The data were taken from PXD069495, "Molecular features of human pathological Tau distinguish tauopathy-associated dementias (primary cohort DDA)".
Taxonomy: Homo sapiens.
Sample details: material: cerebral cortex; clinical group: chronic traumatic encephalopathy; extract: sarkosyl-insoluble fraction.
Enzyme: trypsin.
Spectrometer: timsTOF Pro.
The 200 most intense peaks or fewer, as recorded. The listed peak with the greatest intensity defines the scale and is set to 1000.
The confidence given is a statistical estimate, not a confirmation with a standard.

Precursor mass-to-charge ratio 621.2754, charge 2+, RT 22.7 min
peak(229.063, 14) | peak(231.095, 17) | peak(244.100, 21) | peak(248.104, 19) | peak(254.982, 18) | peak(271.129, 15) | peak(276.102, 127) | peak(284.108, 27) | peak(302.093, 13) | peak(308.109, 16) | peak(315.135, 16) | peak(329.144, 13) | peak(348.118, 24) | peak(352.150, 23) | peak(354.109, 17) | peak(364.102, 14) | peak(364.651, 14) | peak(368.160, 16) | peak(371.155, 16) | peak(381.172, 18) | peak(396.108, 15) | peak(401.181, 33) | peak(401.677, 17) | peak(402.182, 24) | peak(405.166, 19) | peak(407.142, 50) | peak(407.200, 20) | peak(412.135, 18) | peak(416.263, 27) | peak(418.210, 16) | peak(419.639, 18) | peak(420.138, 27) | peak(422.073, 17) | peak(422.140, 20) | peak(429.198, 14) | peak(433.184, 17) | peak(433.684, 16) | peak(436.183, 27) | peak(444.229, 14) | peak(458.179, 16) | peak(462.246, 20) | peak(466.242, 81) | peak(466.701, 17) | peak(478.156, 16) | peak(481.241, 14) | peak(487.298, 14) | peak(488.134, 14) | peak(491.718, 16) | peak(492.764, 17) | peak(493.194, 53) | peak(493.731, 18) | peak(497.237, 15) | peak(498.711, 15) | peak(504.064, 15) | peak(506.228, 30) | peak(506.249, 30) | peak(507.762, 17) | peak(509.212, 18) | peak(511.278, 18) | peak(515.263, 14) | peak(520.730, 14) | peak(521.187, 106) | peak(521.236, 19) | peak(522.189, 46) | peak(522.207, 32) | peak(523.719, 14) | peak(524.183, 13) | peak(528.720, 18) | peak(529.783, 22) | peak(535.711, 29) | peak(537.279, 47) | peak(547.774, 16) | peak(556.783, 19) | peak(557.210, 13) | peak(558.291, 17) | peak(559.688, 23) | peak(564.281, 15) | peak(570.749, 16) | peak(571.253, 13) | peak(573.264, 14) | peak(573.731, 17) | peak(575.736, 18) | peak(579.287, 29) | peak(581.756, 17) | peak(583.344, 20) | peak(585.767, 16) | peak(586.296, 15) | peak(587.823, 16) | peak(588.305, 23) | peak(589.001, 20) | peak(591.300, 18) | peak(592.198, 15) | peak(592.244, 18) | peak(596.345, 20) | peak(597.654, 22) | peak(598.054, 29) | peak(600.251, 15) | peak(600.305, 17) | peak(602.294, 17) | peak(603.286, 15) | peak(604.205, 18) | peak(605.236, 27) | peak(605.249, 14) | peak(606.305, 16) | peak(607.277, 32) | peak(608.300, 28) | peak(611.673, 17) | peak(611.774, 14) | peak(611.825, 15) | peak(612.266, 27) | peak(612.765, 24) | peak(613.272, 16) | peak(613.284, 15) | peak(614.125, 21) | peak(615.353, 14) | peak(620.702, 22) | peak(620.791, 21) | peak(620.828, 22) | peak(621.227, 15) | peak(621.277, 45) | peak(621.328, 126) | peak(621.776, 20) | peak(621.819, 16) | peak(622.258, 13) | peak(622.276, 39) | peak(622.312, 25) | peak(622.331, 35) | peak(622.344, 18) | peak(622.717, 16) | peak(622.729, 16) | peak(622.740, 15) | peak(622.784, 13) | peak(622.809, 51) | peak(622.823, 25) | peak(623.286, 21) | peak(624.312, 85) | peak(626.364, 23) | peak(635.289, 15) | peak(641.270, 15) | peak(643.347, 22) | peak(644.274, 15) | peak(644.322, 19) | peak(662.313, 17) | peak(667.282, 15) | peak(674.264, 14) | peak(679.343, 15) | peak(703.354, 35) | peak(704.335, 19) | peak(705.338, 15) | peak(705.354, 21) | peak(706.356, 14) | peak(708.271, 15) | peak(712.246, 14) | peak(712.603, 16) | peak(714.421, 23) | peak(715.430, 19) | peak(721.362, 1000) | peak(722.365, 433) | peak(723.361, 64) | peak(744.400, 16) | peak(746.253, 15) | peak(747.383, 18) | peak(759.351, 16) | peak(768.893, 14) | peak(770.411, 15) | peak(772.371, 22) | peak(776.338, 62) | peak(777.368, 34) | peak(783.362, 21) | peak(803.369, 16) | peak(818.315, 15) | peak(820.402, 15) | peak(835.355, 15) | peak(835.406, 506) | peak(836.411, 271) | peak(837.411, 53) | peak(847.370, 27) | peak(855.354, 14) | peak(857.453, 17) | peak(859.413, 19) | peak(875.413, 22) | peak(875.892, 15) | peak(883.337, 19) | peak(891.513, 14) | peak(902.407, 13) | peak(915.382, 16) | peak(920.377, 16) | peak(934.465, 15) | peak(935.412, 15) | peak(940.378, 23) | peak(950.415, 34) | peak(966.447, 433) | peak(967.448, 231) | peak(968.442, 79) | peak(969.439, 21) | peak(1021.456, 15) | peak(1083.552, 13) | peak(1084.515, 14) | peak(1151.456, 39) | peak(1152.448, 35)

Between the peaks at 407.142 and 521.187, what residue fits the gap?
Taking the difference yields 114.045, in agreement with asparagine (N), residue mass 114.043.

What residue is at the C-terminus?
Arginine, symbol R.

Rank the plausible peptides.
TC(pam)MNPSAYQR
Reliability: secure, 99%

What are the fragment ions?
a2 (248.104) | b2 (276.102) | b3 (407.142) | y7(2+) (418.210) | int(C(pam)MN) (420.138) | y3 (466.242) | a4 (493.194) | b4 (521.187) | b4+i (522.189) | y4 (537.279) | y9(2+) (570.749) | y9(2+)+i (571.253) | y5-H2O (606.305) | y5-NH3 (607.277) | precursor-H2O(2+) (612.266) | precursor-H2O(2+)+i (612.765) | precursor-H2O(2+)+2i (613.272) | precursor(2+) (621.277) | precursor(2+)+i (621.776) | y5 (624.312) | y6-H2O (703.354) | y6-NH3 (704.335) | y6-NH3+i (705.338) | y6 (721.362) | y6+i (722.365) | y7 (835.406) | y7+i (836.411) | y7+2i (837.411) | y8 (966.447) | y8+i (967.448)